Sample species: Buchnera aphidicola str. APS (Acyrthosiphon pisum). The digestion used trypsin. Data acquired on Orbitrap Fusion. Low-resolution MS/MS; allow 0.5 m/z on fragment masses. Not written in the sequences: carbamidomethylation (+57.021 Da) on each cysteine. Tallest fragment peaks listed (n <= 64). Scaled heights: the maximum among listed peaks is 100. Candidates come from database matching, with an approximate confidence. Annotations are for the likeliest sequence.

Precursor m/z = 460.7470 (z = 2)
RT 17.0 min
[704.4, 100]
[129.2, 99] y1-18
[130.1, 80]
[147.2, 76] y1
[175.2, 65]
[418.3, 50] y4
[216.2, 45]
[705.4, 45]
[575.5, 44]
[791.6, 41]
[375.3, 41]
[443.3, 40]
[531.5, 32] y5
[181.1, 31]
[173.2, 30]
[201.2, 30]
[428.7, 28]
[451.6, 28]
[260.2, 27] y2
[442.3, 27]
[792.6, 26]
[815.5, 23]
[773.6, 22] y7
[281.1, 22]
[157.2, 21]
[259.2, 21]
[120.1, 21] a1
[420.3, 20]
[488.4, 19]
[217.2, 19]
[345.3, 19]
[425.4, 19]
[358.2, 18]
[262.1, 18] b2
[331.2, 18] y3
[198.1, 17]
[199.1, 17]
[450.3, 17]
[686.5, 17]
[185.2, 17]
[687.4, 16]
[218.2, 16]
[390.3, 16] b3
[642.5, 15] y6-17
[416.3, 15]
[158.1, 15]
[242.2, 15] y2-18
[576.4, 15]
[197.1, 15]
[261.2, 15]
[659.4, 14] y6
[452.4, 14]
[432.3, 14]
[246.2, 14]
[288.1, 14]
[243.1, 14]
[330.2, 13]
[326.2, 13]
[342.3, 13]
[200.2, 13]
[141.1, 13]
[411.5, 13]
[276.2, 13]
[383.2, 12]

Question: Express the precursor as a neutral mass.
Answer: Applying (m/z − 1.00728) × 2 yields 919.479 Da.

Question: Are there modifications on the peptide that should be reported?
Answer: Yes, it has oxidation on M1.

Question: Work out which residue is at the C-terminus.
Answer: K, that is, lysine.

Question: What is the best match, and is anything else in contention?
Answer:
1) M(ox)NQLSALK 99%

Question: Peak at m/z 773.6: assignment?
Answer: The peak at m/z 773.6 comes from y7, that is, the last 7 residues (NQLSALK), charge 1+.

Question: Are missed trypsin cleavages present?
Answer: No site was missed.

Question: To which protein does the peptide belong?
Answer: Transaldolase (tal, P57194), residues 1 to 8.